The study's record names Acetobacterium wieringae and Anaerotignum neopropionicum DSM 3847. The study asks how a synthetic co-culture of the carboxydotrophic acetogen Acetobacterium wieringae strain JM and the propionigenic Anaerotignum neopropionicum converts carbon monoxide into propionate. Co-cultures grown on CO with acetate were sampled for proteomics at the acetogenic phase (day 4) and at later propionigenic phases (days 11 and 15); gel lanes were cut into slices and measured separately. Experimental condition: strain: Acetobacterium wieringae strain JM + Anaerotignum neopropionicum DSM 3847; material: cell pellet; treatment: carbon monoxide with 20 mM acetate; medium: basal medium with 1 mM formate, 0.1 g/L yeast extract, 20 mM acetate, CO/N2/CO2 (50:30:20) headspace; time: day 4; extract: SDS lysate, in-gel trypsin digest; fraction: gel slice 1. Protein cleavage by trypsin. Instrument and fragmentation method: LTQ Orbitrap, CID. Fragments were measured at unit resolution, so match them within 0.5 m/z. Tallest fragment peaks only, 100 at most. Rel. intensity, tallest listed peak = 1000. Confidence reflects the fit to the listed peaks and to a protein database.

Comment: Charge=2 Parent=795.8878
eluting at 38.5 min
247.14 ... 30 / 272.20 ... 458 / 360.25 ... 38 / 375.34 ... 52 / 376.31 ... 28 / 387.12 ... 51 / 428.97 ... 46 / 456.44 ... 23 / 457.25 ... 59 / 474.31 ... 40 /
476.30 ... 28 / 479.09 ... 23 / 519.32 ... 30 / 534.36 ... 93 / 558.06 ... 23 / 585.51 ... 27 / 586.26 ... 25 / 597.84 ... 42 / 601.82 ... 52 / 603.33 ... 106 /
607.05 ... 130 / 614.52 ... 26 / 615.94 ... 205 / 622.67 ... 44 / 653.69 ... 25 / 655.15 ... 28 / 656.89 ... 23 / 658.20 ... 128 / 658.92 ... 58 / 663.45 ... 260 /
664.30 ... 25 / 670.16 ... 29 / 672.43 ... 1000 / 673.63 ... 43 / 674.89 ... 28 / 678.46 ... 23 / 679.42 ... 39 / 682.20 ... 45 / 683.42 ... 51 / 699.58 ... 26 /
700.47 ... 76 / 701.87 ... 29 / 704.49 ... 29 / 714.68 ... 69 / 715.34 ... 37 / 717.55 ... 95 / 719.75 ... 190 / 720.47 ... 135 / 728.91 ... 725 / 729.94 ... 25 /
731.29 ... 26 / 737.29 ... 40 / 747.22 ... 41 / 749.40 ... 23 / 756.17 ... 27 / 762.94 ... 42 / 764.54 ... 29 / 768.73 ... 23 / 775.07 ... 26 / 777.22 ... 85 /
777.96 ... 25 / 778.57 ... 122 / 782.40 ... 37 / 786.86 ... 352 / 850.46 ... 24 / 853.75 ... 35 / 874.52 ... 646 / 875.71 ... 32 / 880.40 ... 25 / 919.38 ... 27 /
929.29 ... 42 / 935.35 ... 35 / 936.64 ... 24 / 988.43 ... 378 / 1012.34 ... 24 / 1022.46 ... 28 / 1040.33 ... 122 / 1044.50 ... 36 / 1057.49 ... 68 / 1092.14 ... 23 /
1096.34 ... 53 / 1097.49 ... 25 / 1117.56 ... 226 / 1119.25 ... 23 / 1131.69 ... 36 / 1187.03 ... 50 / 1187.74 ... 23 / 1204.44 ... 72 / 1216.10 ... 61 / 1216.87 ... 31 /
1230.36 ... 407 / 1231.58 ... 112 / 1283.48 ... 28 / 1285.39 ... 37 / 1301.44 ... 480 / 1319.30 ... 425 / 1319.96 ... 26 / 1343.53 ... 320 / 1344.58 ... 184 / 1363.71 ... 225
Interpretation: QVFVENPGWFDPR, high
Modified residues: none
Chemical formula: C75H103N19O20
Bond coverage: 8 of 12
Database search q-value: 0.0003
Peak identities:
272.20 y2
534.36 y4
720.47 y5
874.52 y7
988.43 y8
1117.56 y9
1363.71 y11
375.34 b3
474.31 b4
603.33 b5
717.55 b6
1057.49 b9
457.25 b4-17
700.47 b6-17
786.86 prec-18^2+
875.71 y7 13C